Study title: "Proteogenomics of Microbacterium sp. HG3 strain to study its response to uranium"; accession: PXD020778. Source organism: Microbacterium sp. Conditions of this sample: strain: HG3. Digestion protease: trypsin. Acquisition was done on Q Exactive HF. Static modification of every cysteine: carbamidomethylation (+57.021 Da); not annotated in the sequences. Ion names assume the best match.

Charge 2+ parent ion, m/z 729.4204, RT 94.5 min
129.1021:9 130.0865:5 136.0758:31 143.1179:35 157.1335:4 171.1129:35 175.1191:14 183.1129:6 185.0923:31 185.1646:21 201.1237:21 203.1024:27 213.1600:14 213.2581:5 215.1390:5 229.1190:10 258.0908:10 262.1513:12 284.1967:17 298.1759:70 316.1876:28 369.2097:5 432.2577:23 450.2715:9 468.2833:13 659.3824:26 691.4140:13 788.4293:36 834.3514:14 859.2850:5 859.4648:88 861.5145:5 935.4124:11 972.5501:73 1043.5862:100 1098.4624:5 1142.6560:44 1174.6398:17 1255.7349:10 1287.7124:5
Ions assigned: int(VA-CO) at 143.1179, int(VA) at 171.1129, y1 at 175.1191, int(LS-H2O) at 183.1129, b2-H2O at 185.0923, int(IV-CO) at 185.1646, int(LS) at 201.1237, b2 at 203.1024, int(IV) at 213.1600, int(TI) at 215.1390, y2 at 262.1513, int(IVA) at 284.1967, b3-H2O at 298.1759, b3 at 316.1876, y4 at 432.2577, b5-H2O at 468.2833, y6 at 659.3824, y7 at 788.4293, y8 at 859.4648, y9 at 972.5501, y10 at 1043.5862, y11 at 1142.6560, y12 at 1255.7349
Potential peptides:
- TTIVALAENLGLSR: 99%
PTMs: none
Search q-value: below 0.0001
Source protein: Lrp/AsnC family transcriptional regulator (NMQ05_09290, A0ACD4B146)